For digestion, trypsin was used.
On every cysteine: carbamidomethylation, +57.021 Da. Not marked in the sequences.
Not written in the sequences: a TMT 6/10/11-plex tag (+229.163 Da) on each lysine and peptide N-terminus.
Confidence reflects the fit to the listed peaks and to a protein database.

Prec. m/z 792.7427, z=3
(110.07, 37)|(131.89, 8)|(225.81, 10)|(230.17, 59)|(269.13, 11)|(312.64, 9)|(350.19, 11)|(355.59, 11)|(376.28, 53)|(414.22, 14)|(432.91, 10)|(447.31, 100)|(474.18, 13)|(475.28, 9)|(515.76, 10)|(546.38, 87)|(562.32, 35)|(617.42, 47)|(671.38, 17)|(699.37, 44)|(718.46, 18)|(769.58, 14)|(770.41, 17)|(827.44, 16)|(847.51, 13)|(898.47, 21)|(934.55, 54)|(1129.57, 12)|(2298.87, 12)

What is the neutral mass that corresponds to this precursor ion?
M = (m/z − 1.00728) × 3 = 2375.206 Da.

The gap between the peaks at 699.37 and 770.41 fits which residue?
Taking the difference yields 71.04, in agreement with alanine (A), residue mass 71.04.

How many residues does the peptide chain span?
It has 19 residues.

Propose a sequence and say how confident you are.
QFGHAGACANQASETAVAK 0.99

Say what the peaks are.
376.28 y1
447.31 y2
546.38 y3
617.42 y4
718.46 y5
847.51 y6
934.55 y7
562.32 b3
699.37 b4
350.19 b4 2+
770.41 b5
827.44 b6
414.22 b6 2+
898.47 b7
671.38 a4
474.18 int. CANQ
110.07 immonium H
230.17 whole tag